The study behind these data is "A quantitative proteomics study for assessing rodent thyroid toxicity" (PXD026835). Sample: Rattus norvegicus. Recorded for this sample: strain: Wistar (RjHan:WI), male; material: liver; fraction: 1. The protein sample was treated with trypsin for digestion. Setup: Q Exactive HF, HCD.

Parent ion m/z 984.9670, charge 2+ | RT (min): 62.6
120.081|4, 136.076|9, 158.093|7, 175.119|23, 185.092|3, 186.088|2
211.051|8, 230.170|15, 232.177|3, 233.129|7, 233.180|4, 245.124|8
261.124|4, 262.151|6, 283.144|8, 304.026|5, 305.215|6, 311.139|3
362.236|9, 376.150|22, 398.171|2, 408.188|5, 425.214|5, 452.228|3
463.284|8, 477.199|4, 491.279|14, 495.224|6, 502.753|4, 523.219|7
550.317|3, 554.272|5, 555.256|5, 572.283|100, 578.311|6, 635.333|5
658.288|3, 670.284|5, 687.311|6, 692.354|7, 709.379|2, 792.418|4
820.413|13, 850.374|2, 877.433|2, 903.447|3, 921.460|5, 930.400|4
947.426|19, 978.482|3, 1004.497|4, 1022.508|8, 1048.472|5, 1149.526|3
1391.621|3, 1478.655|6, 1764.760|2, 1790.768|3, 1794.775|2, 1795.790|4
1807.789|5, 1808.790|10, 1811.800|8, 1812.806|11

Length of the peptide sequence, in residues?
Residues: 15.

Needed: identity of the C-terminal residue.
Residue: arginine (R).

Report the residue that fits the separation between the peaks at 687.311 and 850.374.
gap=163.063; residue=tyrosine (Y); residue mass=163.063

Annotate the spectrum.
175.12 y1+ +R; 262.15 y2+ +S; 425.21 y3+ +Y; 572.28 y4+ +F; 687.31 y5+ +D; 850.37 y6+ +Y; 947.43 y7+ +P; 1048.47 y8+ +T; 1149.53 y9+ +T; 1391.62 y12+ +GGQ; 1478.66 y13+ +S; 362.24 b1+ +[TMTpro]-G; 491.28 b2+ +E; 578.31 b3+ +S; 635.33 b4+ +G; 692.35 b5+ +G; 820.41 b6+ +Q; 921.46 b7+ +T; 1022.51 b8+ +T; 158.09 y1-NH3+; 245.12 y2-NH3+; 408.19 y3-NH3+; 554.27 y4-H2O+; 555.26 y4-NH3+; 670.28 y5-NH3+; 930.40 y7-NH3+; 903.45 b7-H2O+; 1004.50 b8-H2O+; 463.28 a2+; 550.32 a3+; 792.42 a6+; 186.09 internal-GQ; 233.13 internal-PY-CO; 261.12 internal-PY; 283.14 internal-FY-CO; 311.14 internal-FY; 376.15 internal-PYD; 398.17 internal-FYS; 477.20 internal-TPYD; 523.22 internal-PYDF; 120.08 imm F; 136.08 imm Y; 305.22 cleaved tag

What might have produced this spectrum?
[TMTpro]-GESGGQTTPYDFYSR
Match confidence: confident, 99%